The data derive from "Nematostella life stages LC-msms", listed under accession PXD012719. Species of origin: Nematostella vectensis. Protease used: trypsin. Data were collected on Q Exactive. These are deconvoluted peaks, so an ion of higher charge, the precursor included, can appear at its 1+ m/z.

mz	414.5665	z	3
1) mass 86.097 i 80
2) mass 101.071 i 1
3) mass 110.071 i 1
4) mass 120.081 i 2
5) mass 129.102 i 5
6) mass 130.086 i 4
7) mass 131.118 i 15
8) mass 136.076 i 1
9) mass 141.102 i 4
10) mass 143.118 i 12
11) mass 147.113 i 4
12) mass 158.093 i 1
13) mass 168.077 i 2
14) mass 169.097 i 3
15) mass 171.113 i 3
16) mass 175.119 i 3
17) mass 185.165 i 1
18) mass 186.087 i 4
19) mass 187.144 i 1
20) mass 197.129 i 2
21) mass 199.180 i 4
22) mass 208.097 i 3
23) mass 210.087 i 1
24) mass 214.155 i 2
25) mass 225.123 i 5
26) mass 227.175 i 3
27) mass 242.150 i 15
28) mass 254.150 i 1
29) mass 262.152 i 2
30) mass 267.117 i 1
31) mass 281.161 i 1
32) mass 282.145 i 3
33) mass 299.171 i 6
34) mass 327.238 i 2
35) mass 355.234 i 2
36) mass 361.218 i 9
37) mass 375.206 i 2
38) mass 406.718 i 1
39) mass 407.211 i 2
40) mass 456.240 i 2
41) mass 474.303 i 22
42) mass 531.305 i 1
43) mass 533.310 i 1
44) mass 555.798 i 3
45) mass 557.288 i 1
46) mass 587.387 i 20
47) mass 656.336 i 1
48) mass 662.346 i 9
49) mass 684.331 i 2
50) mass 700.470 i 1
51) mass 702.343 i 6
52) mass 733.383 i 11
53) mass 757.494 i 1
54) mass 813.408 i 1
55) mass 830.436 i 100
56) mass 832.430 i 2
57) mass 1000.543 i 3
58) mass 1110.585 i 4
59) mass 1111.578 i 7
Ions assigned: y1 +K 147.113 | y3 +PM 375.206 | y4 +R 531.305 | y5 +M 662.346 | y6 +A 733.383 | y7 +P 830.436 | y9 +GL 1000.543 | b2 +LQ 242.150 | b3 +G 299.171 | y1-H2O 129.102 | y1-NH3 130.086 | y7-NH3 813.408 | y7-NH3(2+) 407.211 | y10-NH3 1111.578 | b2-NH3 225.123 | b3-H2O 281.161 | b3-NH3 282.145 | a2 214.155 | internal PA-CO 141.102 | internal GL-CO 143.118 | internal QG-CO 158.093 | internal PA 169.097 | internal GL 171.113 | internal QG 186.087 | internal PAMR 456.240 | internal PAMRPM 684.331 | imm(L/I) 86.097 | imm(Q) 101.071
Best hit: LQGLPAMRPMK [99%]
Mods: none
Monoisotopic mass: 1240.6784 Da
Precursor error: -0.6 ppm
Intensity explained: 71%
Backbone bonds with an ion: 8 of 10
Protein: Large ribosomal subunit protein eL34 (NEMVEDRAFT_v1g237122, A7SCX9)
Residues: 51-61
Observed mass: 1240.678 Da